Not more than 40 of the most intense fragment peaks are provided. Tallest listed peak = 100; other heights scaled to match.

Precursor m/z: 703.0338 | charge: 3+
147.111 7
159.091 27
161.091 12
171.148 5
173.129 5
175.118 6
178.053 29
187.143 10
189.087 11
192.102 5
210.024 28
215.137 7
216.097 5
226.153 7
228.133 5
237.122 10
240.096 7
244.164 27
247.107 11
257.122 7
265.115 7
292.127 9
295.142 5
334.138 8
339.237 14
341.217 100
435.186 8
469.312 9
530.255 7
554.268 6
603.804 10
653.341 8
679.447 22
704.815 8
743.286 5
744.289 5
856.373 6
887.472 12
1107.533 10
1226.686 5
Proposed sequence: STYTIEWYQQQPLKPPK [fairly confident]
Modifications: none
Matched intensity: 64%
Bonds covered: 7 of 16
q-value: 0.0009
Termini: one end was not made by the enzyme
Explained peaks:
- 147.111: y1
- 159.091: imm. W
- 161.091: a2
- 187.143: int. TI-CO
- 189.087: b2
- 215.137: int. TI
- 226.153: y2-H2O
- 237.122: int. TY-CO
- 244.164: y2
- 247.107: int. TY-H2O
- 257.122: int. QQ
- 265.115: int. TY
- 292.127: int. YQ
- 334.138: b3-H2O
- 339.237: int. PLK
- 341.217: y3
- 435.186: b4-H2O
- 469.312: y4
- 679.447: y6
- 1226.686: y10

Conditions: The sample under study is from Mus musculus. Sample conditions: strain: C57BL/6J; material: testis; time: 8 weeks of age; extract: calmodulin immunoprecipitation eluate. Protease: trypsin. The experiment used Q Exactive HF as its mass spectrometer. These are deconvoluted peaks, so an ion of higher charge, the precursor included, can appear at its 1+ m/z.